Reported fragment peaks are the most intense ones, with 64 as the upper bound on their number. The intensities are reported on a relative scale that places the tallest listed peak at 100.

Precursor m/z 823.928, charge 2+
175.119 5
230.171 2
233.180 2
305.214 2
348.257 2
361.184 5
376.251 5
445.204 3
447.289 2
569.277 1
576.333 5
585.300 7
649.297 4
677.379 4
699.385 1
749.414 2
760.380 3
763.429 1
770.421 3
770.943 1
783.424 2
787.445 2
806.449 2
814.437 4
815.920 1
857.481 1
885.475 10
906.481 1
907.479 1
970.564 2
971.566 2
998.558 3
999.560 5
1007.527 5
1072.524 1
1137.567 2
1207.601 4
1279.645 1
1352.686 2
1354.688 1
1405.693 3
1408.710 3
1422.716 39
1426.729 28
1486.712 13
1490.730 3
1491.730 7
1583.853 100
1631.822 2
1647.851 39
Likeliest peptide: [+304.2071]-AAETHAIPTM[+15.9949]ER (strong, 90%)
Modified residues: a TMTpro tag on the N-terminus and oxidation on M10; Molecular formula: C63[13C]7H116N18[15N]2O23S; Intensity explained: 19%; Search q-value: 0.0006; Source protein: Acyl-CoA dehydrogenase family member 10 (ACAD10, A0A9F3W271); Organism: Python bivittatus; Precursor neutral mass: 1645.841 Da; Residues the ladder does not order: P8-E11
Identified fragments: 885.475 [b6]; 585.300 [y5-CH4SO]; 576.333 [b3]; 1007.527 [y9-CH4SO]; 376.251 [b1]; 175.119 [y1]; 649.297 [y5]; 814.437 [b5]; 677.379 [b4]; 1207.601 [y11-CH4SO]; 998.558 [b7]; 305.214 [tag ion]; 971.566 [a7 13C]; 447.289 [b2]; 970.564 [a7]; 348.257 [a1]; 857.481 [a6]; 906.481 [y8-CH4SO]

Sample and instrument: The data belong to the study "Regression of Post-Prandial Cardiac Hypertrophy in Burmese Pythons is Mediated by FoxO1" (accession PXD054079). The sample material stems from Python bivittatus. Sample conditions: material: heart ventricle tissue; mixed: pooled feeding timepoints (TMT multiplex). The proteins had been digested by trypsin. The instrument used was Q Exactive HF-X. Where isotope peaks gave a fragment's charge, it was converted to its singly charged m/z.